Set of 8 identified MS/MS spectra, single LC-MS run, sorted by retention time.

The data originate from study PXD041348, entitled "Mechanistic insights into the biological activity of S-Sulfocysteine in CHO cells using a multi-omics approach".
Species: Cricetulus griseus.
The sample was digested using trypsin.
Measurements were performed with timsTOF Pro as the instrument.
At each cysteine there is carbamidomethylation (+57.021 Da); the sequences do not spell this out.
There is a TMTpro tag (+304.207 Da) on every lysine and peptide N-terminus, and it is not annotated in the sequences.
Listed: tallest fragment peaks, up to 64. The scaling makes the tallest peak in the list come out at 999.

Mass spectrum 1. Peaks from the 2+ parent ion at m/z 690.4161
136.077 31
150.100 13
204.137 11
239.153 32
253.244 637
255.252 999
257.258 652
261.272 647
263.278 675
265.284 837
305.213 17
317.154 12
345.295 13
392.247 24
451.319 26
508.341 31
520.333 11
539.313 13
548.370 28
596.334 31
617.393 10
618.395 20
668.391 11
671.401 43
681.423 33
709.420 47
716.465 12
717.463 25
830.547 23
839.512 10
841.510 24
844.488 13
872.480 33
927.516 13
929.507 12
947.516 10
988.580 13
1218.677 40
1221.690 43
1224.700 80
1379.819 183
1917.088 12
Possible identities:
#1 SFGLYGK: 90%
PTMs: only the fixed ones
Monoisotopic mass: 1378.8106 Da
Identified fragments:
- imm Y, 136.077
- cleaved tag, 305.213
- b_1, 392.247
- y_1, 451.319
- y_2, 508.341
- b_2, 539.313
- b_3, 596.334
- y_3, 671.401
- a_4, 681.423
- b_4, 709.420
- y_5, 841.510
- a_5, 844.488
- b_5, 872.480
- b_6, 929.507
- y_6, 988.580
- parent, 1379.819

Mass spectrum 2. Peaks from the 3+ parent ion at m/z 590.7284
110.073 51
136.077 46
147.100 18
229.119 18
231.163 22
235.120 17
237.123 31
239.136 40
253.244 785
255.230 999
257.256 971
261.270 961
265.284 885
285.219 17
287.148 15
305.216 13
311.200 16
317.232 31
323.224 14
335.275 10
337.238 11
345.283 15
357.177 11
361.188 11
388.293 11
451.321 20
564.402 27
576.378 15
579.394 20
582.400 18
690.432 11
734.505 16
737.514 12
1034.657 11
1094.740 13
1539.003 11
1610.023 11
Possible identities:
#1 KLGEGLLK: 90%
PTMs: only the fixed ones
Monoisotopic mass: 1769.1596 Da
Identified fragments:
- cleaved tag, 305.216
- y_1, 451.321
- y_2, 564.402
- y_4, 734.505
- b_1, 737.514

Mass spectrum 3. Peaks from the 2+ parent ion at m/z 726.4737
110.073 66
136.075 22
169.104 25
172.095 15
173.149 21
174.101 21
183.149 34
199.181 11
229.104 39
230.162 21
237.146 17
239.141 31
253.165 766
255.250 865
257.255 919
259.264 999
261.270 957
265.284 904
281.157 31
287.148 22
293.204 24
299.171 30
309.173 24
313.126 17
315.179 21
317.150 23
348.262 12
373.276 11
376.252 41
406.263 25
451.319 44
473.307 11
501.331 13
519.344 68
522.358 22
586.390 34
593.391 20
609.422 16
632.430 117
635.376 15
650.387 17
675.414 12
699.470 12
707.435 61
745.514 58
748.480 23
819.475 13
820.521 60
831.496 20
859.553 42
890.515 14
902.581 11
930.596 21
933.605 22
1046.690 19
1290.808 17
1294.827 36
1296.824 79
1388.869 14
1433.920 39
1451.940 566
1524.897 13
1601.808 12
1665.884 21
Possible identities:
#1 TLLLNAAK: 90%
PTMs: only the fixed ones
Monoisotopic mass: 1450.9368 Da
Identified fragments:
- b_1, 406.263
- y_1, 451.319
- b_2-H2O, 501.331
- b_2, 519.344
- y_2, 522.358
- y_3, 593.391
- b_3, 632.430
- y_4, 707.435
- b_4, 745.514
- y_5, 820.521
- b_5, 859.553
- b_6, 930.596
- y_6, 933.605
- y_7, 1046.690
- parent, 1451.940

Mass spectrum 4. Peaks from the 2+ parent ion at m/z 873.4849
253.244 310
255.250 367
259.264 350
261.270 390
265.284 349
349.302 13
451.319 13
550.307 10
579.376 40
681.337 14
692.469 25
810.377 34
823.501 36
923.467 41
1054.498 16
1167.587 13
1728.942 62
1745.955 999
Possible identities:
#1 NMMEIMIQK: 90%
PTMs: only the fixed ones
Monoisotopic mass: 1744.9535 Da
Identified fragments:
- y_1, 451.319
- y_2, 579.376
- b_3, 681.337
- y_3, 692.469
- b_4, 810.377
- y_4, 823.501
- b_5, 923.467
- b_6, 1054.498
- b_7, 1167.587
- parent, 1745.955

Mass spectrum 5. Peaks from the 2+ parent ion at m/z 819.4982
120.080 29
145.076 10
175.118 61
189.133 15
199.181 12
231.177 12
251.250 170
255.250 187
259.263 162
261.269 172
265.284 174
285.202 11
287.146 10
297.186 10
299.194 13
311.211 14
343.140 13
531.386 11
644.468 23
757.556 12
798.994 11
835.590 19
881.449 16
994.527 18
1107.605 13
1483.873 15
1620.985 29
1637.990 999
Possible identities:
#1 LILISTNGSFIR: 90%
PTMs: only the fixed ones
Monoisotopic mass: 1636.9837 Da
Identified fragments:
- imm F, 120.080
- y_1, 175.118
- b_2, 531.386
- b_3, 644.468
- b_4, 757.556
- y_8, 881.449
- y_9, 994.527
- y_10, 1107.605
- parent, 1637.990

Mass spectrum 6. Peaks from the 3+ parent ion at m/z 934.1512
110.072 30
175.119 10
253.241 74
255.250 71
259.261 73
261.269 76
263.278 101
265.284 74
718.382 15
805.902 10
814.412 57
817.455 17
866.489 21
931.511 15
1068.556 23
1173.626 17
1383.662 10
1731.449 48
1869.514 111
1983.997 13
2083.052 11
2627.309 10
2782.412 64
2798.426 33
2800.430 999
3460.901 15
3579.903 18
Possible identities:
#1 LGPMNLQDPFDLSHNVAANVTSR: 90%
PTMs: only the fixed ones
Monoisotopic mass: 2799.4299 Da
Identified fragments:
- imm H, 110.072
- y_1, 175.119
- y_7, 718.382
- y_15-NH3++, 805.902
- y_15++, 814.412
- b_5, 817.455
- y_10, 1068.556
- b_8, 1173.626
- b_15, 1983.997
- b_16, 2083.052
- parent, 2800.430

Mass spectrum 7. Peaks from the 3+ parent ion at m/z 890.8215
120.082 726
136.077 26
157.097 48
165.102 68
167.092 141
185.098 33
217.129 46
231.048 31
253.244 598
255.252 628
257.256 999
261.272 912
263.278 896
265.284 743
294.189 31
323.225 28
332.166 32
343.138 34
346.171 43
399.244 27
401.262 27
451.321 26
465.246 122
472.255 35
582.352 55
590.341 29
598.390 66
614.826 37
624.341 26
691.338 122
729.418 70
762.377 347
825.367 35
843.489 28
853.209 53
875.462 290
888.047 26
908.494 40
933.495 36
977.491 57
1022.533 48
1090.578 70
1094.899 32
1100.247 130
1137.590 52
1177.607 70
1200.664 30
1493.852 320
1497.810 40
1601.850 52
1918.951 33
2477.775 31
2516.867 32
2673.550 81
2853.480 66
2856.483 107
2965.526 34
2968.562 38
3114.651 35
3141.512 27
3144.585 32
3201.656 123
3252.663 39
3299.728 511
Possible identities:
#1 SPTTGNDLSPPVPFNLMFK: 90%
PTMs: only the fixed ones
Monoisotopic mass: 2669.4384 Da
Identified fragments:
- imm F, 120.082
- y_1, 451.321
- b_3, 590.341
- y_2, 598.390
- y_3, 729.418
- b_7, 977.491
- b_8, 1090.578
- b_9, 1177.607
- y_7, 1200.664
- y_10, 1493.852

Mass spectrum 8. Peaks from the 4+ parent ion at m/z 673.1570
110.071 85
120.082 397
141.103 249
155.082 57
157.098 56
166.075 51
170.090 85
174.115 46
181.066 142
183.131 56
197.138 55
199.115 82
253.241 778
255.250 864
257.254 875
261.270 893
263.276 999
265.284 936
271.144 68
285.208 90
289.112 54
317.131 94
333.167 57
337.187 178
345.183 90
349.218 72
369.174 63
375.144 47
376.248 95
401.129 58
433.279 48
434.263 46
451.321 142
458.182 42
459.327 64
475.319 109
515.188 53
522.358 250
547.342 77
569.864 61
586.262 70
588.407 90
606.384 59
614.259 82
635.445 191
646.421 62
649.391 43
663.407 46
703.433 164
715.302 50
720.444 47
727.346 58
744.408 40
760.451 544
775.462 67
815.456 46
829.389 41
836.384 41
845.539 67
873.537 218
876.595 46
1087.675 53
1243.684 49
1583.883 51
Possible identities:
#1 AVLDGLLTPAECGVLLQLAK: 90%
PTMs: only the fixed ones
Monoisotopic mass: 2688.5745 Da
Identified fragments:
- b_1, 376.248
- y_1, 451.321
- b_2, 475.319
- y_2, 522.358
- b_3, 588.407
- y_3, 635.445
- b_4, 703.433
- b_5, 760.451
- a_6, 845.539
- b_6, 873.537
- y_5, 876.595
- b_8, 1087.675